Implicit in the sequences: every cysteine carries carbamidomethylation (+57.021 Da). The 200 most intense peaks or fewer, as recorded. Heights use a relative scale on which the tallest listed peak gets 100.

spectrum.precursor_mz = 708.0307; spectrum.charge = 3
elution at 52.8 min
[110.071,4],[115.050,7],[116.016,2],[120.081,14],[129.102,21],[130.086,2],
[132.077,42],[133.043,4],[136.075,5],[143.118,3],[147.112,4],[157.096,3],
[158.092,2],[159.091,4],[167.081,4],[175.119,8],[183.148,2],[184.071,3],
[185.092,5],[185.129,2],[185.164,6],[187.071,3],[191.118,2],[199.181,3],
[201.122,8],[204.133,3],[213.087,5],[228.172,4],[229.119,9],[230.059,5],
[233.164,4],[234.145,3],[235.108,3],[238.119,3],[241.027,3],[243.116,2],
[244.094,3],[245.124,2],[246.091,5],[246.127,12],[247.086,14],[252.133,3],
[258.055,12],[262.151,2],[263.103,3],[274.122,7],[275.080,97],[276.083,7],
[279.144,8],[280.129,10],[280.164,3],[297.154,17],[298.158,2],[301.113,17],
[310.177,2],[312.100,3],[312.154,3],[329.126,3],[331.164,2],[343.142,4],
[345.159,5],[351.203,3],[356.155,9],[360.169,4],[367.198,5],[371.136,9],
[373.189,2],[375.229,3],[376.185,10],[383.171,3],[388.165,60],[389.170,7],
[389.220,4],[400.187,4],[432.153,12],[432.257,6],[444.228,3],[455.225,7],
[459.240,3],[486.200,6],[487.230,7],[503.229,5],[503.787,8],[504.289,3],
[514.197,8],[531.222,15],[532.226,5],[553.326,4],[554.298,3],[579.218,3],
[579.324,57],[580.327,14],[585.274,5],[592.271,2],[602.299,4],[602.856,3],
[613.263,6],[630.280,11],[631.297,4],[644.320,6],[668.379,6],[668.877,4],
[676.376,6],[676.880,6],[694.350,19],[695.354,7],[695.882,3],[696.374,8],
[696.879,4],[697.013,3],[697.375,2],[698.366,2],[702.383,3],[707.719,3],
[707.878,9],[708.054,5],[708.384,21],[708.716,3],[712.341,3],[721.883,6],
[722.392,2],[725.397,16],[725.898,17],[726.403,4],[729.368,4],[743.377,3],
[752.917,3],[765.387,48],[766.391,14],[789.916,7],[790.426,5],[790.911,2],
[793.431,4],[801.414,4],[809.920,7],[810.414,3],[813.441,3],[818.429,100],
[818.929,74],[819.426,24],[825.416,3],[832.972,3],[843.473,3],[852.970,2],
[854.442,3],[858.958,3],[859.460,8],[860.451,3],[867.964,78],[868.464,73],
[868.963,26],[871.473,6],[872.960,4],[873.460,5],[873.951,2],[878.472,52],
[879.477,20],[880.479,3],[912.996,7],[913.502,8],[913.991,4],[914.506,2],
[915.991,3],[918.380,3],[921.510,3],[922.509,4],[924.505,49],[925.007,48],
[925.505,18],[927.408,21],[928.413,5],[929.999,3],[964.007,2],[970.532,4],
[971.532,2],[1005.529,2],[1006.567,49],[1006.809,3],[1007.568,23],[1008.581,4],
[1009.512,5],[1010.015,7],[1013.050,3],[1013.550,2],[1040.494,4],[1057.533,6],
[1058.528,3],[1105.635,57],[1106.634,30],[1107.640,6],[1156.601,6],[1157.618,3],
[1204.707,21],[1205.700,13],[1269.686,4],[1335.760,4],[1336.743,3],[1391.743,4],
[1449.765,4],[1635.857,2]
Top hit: NCLVGENMVVKIADFGLSR
ID confidence: near certain
Molecular formula: C91H152N26O28S2
Calculated mass: 2121.0711 Da
Precursor error: -0.4 ppm
Explained intensity: 69%
Bond coverage: 16 of 18
Peak annotations:
mz,ion
818.429,y_15^2
275.080,b_2
867.964,y_16^2
818.929,y_15^2 M+1
868.464,y_16^2 M+1
388.165,b_3
1105.635,y_10
579.324,y_5
878.472,y_8
1006.567,y_9
924.505,y_17^2
765.387,y_7
925.007,y_17^2 M+1
1106.634,y_10 M+1
868.963,y_16^2 M+2
819.426,y_15^2 M+2
1007.568,y_9 M+1
129.102,internal VG-CO
1204.707,y_11
879.477,y_8 M+1
694.350,y_6
925.505,y_17^2 M+2
725.898,y_13^2 M+1
301.113,internal GEN
725.397,y_13^2
247.086,a_2
580.327,y_5 M+1
766.391,y_7 M+1
120.081,Imm-F
1205.700,y_11 M+1
246.127,internal CL-CO
258.055,b_2-NH3
432.153,internal GENM
371.136,b_3-NH3
201.122,internal LS
175.119,y_1
503.787,y_9^2
274.122,internal CL
276.083,b_2 M+1
789.916,y_14^2
389.170,b_3 M+1
695.354,y_6 M+1
809.920,y_15-NH3^2
487.230,b_4
432.257,y_4
668.379,y_12^2
1107.640,y_10 M+2
246.091,internal NM
345.159,internal NMV
228.172,internal VK
553.326,y_10^2
668.877,y_12^2 M+1
360.169,a_3
726.403,y_13^2 M+2
133.043,Imm-C(cam)
263.103,internal DF
504.289,y_9^2 M+1
858.958,y_16-H2O^2
915.991,y_17-NH3^2
459.240,a_4
602.856,y_11^2
187.071,internal GE
235.108,internal DF-CO
880.479,y_8 M+2
244.094,internal EN
157.096,internal VG
918.380,b_8
444.228,internal NMVV
373.189,internal CLV
262.151,y_2
245.124,y_2-NH3
1635.857,y_15
185.129,internal IA
158.092,y_1-NH3

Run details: Sample details: run type: standard. Frag. method: HCD. These are synthetic peptides, not a digest.